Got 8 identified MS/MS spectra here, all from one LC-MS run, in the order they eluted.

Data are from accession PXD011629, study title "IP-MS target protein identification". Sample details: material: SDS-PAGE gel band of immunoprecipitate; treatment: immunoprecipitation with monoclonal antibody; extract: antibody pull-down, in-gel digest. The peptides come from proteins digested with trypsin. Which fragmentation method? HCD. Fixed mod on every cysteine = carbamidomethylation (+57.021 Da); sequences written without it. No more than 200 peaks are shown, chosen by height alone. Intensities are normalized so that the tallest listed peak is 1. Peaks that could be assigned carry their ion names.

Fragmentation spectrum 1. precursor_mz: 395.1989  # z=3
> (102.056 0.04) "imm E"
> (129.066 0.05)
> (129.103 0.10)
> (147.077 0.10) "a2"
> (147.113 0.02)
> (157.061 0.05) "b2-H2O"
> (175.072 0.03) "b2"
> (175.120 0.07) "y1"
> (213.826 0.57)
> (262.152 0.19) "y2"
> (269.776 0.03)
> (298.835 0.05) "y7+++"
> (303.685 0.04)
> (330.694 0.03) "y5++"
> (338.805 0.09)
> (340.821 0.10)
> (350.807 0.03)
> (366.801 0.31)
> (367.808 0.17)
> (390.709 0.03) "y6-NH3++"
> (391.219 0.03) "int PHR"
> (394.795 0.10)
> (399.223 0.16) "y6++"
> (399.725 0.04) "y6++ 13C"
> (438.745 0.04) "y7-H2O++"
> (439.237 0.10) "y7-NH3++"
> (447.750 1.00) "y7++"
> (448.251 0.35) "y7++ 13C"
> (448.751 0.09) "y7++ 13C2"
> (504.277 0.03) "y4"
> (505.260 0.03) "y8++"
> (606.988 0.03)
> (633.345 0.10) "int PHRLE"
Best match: SSDPHRLESR, confident

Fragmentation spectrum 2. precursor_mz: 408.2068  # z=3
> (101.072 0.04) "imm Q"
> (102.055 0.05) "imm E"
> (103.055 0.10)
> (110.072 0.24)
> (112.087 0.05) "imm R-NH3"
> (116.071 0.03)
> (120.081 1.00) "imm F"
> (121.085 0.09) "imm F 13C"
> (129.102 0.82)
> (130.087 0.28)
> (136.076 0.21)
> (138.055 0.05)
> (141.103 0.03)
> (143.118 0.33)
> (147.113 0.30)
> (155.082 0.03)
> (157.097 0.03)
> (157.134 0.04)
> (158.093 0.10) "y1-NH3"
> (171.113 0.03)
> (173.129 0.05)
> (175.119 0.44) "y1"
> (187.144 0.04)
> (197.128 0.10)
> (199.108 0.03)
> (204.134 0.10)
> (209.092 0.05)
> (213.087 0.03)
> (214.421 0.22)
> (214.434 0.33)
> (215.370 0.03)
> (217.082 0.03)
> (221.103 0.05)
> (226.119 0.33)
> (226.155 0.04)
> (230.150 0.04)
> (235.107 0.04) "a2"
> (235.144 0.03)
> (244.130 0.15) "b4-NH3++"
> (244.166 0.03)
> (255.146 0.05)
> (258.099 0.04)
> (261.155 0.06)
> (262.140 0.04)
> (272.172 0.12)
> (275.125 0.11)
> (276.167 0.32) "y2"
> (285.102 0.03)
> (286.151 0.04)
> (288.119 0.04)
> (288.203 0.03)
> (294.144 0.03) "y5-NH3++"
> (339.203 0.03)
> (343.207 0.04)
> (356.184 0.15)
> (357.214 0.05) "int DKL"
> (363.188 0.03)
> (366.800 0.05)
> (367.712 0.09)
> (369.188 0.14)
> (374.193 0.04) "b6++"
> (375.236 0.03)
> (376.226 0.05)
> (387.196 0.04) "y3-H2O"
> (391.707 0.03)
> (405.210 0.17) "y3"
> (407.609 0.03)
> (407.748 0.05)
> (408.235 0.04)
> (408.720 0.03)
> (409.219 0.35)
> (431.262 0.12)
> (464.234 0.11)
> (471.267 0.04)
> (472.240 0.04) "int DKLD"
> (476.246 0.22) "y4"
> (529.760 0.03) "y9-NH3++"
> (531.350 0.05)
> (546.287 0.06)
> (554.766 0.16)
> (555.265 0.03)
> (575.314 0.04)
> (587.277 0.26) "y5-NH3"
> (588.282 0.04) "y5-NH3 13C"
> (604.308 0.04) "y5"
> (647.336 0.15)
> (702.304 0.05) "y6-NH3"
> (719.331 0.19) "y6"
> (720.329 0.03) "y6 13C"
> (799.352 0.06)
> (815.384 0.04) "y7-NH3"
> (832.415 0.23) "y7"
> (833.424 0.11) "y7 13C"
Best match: FDKLDQAETR, confident

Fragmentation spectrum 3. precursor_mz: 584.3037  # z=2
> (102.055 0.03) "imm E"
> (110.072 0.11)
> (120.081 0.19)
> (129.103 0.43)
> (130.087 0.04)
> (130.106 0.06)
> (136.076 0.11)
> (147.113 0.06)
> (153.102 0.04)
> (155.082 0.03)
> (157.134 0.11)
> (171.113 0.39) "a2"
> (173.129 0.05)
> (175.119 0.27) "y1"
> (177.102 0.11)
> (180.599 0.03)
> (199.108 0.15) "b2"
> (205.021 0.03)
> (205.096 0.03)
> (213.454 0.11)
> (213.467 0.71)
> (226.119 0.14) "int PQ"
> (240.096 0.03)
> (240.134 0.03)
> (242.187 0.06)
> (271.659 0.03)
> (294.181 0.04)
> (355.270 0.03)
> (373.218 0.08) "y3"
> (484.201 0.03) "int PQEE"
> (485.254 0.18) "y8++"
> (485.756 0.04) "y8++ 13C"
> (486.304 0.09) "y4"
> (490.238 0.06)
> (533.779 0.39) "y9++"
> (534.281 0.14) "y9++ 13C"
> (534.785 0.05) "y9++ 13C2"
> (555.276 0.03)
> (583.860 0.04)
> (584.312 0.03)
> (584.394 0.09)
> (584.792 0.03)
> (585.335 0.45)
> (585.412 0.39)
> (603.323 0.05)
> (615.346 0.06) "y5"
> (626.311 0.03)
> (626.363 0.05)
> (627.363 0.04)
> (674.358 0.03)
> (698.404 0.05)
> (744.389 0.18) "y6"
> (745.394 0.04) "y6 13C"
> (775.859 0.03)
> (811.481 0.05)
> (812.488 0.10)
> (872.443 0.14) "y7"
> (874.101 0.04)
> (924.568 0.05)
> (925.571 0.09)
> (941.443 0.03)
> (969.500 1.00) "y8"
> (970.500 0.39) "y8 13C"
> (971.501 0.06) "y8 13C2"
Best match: TPPQEELPTR, confident

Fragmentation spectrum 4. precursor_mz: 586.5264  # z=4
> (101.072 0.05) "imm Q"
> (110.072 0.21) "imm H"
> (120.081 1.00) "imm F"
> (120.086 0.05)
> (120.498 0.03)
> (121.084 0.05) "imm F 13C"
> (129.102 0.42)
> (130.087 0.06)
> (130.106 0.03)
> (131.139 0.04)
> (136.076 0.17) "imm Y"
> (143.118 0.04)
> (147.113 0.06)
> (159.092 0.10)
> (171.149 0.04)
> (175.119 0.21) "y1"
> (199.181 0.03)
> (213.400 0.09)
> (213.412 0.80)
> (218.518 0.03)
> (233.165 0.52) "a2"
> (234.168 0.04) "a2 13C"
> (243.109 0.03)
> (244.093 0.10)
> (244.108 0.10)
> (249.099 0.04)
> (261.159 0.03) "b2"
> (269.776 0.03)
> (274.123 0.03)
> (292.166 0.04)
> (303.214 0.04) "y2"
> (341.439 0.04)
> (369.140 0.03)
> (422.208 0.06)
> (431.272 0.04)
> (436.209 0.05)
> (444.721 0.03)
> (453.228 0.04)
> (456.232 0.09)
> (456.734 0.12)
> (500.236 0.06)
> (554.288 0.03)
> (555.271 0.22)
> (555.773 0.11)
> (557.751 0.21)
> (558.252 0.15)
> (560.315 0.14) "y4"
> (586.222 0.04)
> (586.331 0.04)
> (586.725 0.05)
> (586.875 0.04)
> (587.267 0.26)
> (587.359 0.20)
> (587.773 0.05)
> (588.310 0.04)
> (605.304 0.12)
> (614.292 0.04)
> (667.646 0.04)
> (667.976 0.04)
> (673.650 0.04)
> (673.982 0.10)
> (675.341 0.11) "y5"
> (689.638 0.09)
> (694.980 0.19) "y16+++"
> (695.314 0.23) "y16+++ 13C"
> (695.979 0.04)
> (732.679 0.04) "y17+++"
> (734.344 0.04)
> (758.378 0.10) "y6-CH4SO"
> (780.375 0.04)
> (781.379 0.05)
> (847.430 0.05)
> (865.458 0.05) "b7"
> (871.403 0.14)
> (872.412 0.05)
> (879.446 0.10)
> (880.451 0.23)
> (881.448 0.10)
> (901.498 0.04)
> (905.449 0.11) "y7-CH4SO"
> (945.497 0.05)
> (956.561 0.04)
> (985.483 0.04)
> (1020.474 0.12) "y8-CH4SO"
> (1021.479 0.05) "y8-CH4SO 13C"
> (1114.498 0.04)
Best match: FLGLYRDEHQDFM[+15.9949]DEQKR, fairly confident

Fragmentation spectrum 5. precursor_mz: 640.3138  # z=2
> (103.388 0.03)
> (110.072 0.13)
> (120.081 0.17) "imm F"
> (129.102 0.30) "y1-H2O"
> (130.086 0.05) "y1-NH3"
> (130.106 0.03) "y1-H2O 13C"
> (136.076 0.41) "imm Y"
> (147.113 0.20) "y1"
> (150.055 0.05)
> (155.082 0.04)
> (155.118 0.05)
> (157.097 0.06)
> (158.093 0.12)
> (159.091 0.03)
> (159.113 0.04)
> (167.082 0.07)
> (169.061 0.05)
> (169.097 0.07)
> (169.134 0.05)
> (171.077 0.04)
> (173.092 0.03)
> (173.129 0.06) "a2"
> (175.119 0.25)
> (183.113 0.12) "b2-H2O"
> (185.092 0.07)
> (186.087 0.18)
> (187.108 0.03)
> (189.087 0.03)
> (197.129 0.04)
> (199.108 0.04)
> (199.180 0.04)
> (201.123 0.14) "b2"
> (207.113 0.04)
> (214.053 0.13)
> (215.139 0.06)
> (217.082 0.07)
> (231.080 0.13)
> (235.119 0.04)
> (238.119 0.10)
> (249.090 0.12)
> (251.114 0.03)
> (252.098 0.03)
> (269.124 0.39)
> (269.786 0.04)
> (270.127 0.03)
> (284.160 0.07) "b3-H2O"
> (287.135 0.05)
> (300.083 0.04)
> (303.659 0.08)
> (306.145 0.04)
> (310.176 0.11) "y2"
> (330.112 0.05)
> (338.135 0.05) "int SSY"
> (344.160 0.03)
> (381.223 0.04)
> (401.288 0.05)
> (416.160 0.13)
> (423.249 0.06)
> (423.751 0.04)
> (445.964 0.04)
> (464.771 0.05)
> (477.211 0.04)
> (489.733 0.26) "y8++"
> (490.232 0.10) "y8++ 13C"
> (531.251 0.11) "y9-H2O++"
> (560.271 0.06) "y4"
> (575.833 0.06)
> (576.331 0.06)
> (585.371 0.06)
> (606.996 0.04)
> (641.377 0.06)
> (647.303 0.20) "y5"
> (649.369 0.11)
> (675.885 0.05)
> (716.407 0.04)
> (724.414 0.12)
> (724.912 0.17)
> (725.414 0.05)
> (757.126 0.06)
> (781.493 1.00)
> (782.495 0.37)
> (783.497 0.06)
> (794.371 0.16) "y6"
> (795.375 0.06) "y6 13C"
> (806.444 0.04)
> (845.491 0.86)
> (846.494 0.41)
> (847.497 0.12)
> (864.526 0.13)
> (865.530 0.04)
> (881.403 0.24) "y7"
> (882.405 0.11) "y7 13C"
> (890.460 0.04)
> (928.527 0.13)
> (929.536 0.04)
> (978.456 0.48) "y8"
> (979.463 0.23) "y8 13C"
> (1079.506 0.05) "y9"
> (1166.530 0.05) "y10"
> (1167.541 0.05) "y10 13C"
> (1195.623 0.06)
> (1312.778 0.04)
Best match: ISTPSFSSYYK, confident

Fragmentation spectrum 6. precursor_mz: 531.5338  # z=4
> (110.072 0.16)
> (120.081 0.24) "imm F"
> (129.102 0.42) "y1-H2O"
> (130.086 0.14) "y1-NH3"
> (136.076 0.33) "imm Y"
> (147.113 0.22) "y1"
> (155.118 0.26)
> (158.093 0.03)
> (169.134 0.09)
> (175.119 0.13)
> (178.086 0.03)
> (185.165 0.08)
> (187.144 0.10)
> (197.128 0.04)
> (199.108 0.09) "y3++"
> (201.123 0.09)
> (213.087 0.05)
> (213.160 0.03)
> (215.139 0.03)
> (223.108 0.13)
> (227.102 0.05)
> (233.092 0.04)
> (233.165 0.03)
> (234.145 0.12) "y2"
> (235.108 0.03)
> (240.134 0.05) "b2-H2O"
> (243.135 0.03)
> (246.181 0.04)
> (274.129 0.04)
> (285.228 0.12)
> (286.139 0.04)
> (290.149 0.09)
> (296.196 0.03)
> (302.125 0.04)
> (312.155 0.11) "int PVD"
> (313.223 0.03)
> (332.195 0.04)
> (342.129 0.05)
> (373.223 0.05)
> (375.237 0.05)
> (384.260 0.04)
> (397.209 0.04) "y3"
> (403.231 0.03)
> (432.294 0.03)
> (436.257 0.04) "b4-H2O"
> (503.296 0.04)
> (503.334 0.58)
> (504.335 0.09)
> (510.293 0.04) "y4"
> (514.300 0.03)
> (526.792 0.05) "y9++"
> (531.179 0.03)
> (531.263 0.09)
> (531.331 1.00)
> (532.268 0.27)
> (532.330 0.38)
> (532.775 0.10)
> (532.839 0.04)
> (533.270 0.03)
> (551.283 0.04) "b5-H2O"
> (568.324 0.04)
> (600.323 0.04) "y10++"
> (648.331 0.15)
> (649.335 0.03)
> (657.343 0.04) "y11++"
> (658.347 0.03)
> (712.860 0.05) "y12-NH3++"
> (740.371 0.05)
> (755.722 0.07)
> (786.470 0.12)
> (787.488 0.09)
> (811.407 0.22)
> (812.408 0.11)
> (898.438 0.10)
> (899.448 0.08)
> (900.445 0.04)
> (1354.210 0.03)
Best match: EKPVDLQNFGLRTDIYSK, fairly confident

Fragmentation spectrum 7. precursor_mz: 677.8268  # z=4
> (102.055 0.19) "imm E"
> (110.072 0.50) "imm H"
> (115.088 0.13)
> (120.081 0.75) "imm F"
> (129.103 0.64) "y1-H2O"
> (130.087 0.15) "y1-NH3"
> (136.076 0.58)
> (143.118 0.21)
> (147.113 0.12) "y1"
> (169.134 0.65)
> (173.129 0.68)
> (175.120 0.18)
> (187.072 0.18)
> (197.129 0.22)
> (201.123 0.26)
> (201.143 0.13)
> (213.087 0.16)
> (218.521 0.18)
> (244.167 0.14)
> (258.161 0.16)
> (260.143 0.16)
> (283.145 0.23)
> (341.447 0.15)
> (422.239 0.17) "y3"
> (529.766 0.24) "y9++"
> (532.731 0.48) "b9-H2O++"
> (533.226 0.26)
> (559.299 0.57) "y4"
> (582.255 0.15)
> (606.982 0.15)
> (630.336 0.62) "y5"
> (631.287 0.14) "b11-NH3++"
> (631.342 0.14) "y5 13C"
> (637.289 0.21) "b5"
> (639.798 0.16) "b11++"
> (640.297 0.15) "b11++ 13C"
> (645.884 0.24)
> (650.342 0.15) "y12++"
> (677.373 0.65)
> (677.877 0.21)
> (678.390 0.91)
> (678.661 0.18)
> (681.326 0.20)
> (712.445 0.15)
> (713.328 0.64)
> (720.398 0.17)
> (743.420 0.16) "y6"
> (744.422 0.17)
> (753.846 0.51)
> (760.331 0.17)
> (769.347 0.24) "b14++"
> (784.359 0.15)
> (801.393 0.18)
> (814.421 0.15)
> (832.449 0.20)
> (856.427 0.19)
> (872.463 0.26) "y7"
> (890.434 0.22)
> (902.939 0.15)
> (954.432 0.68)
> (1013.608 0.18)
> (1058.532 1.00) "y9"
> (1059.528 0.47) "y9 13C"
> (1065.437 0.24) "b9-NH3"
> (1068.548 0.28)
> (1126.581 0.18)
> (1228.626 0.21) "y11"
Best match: QGHQWKDSDPVMAGIGEEIAHFQK, confident

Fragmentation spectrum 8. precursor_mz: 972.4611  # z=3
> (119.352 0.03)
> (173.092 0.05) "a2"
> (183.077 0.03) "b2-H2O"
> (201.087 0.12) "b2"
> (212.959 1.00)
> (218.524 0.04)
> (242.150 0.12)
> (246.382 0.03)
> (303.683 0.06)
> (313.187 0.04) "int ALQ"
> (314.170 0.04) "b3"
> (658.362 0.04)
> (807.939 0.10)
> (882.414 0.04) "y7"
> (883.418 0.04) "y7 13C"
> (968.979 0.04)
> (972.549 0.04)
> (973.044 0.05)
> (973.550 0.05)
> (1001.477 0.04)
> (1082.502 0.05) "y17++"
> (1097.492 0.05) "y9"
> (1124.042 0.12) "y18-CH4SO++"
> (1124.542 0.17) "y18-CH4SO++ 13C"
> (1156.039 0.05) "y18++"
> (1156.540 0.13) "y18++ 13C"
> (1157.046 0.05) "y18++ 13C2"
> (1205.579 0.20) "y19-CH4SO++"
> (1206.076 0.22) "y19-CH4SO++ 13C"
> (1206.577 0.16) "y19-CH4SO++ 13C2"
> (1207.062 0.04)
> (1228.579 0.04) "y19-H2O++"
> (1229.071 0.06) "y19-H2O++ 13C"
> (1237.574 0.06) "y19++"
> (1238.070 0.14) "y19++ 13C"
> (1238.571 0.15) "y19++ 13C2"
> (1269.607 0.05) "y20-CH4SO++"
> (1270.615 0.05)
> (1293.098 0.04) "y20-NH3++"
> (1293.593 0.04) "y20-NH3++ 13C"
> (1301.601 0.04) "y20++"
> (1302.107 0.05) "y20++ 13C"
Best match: EALQYFYFLRDEKDSQGENM[+15.9949]FLR, fairly confident